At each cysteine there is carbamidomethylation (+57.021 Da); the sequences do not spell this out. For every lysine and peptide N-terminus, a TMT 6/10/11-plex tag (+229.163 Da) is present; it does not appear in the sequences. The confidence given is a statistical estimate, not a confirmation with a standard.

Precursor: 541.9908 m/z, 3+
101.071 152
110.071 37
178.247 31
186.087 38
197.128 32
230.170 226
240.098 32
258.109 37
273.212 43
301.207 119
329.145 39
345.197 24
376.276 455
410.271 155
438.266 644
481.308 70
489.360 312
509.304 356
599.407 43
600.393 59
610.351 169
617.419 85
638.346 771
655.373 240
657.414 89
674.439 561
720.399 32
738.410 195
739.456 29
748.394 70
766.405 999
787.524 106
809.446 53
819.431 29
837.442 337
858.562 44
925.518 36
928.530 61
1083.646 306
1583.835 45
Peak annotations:
| m/z | ion |
|---|---|
| 376.28 | y_1 |
| 489.36 | y_2 |
| 617.42 | y_3 |
| 674.44 | y_4 |
| 787.52 | y_5 |
| 858.56 | y_6 |
| 301.21 | b_1 |
| 438.27 | b_2 |
| 509.30 | b_3 |
| 638.35 | b_4 |
| 766.41 | b_5 |
| 837.44 | b_6 |
| 599.41 | y_3-H2O |
| 600.39 | y_3-NH3 |
| 657.41 | y_4-NH3 |
| 748.39 | b_5-H2O |
| 819.43 | b_6-H2O |
| 273.21 | a_1 |
| 410.27 | a_2 |
| 481.31 | a_3 |
| 610.35 | a_4 |
| 738.41 | a_5 |
| 809.45 | a_6 |
| 186.09 | GQ internal |
| 240.10 | EQ-H2O internal |
| 258.11 | EQ internal |
| 329.15 | AEQ internal |
| 101.07 | imm Q |
| 110.07 | imm H |
| 230.17 | whole tag |
ID: AHAEQAIGQLK [0.99]
Calculated monoisotopic mass: 1622.9510 Da; Mass error: -0.3 ppm; Matched intensity: 88%; Bond coverage: 10 of 10; Protein: Bile acid-CoA:amino acid N-acyltransferase (BAAT, Q14032); Species: Homo sapiens; Order taken from the database: none

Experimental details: This sample is of Homo sapiens origin. Protein digestion was performed with trypsin. MS used: Q Exactive.